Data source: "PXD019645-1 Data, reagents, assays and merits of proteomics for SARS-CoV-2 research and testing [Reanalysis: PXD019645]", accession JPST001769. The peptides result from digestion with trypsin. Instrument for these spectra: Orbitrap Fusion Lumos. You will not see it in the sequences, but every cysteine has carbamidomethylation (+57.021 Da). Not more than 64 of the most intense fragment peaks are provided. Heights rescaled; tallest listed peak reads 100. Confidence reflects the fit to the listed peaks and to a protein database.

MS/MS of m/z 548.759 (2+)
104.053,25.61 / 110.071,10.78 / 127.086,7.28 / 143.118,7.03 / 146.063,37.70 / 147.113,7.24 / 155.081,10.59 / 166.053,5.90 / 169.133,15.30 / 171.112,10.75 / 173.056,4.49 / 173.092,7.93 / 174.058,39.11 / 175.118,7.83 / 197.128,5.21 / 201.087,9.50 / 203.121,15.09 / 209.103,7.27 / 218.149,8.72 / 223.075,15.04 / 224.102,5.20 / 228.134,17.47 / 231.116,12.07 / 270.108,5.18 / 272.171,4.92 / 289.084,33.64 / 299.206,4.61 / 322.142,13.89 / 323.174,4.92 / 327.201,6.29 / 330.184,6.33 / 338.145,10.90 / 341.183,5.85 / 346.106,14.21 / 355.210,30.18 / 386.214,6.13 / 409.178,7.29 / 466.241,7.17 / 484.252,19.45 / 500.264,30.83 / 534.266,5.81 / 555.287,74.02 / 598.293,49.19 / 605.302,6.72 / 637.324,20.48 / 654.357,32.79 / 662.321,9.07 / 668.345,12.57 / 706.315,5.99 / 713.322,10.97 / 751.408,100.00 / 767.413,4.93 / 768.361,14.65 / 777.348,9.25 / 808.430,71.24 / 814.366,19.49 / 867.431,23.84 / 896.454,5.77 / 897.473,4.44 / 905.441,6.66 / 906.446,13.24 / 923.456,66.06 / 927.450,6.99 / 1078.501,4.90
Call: (+42.01)-MDGPVAEHAK, very high
Modified residues: acetylation on the N-terminus | Elemental formula: C46H73N13O16S | Explained intensity: 66% | Backbone bonds with an ion: 9 of 9 | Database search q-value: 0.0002 | Residues the ladder does not order: none
Peaks accounted for: {"y7": 751.408, "y5": 555.287, "y8": 808.430, "y9": 923.456, "b1": 174.058, "a1": 146.063, "b2": 289.084, "y6": 654.357, "y3": 355.210, "Imm-M": 104.053, "y6-NH3": 637.324, "y4": 484.252, "internal PV-CO": 169.133, "b3": 346.106, "internal AEH": 338.145, "Imm-H": 110.071, "internal VA": 171.112, "internal GP": 155.081, "internal AE": 201.087, "y2": 218.149, "internal AE-CO": 173.092, "internal GP-CO": 127.086, "internal HA": 209.103, "y1": 147.113, "y4-H2O": 466.241, "internal VA-CO": 143.118, "internal PVAEHA": 605.302, "y9-H2O": 905.441, "internal PVAEH": 534.266, "internal PV": 197.128, "internal DGP": 270.108, "internal DG": 173.056}